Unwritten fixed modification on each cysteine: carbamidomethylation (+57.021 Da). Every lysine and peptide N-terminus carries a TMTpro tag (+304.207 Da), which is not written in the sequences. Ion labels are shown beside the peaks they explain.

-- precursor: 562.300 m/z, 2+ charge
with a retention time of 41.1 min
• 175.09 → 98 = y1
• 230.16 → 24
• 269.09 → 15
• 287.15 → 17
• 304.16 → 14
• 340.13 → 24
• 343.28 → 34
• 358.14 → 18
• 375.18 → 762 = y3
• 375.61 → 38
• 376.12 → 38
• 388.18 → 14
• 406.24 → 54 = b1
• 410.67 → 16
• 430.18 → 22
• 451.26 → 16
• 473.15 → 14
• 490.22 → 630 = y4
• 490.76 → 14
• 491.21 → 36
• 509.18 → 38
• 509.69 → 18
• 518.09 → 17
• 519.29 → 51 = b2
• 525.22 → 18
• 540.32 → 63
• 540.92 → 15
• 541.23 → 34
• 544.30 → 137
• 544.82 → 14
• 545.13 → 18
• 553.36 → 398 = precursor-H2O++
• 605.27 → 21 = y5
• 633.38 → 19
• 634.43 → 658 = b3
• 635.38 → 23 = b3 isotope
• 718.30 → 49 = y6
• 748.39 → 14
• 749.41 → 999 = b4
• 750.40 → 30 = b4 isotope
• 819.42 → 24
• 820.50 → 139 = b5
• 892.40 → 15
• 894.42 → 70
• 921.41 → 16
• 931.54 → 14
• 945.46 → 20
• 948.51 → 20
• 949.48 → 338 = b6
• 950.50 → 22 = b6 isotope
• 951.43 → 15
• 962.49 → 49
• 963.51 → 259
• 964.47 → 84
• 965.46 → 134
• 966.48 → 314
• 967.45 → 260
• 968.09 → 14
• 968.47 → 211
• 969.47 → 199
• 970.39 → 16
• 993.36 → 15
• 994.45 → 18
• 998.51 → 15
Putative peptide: TLDDAER
Match probability: 99%
Calculated monoisotopic mass: 1122.5842 Da
Share of listed intensity explained: 63%
Cleavages seen: 6 of 6
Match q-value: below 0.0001
Observed mass: 1122.585 Da

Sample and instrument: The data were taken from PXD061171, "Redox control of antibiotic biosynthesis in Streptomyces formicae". Source organism: Streptomyces formicae. Sample details: material: whole-cell biomass; medium: SFM agar; time: 5 days growth. Protease used: trypsin. Spectra were recorded on Orbitrap Eclipse using CID fragmentation. The fragment scans are low resolution (about ±0.5 m/z).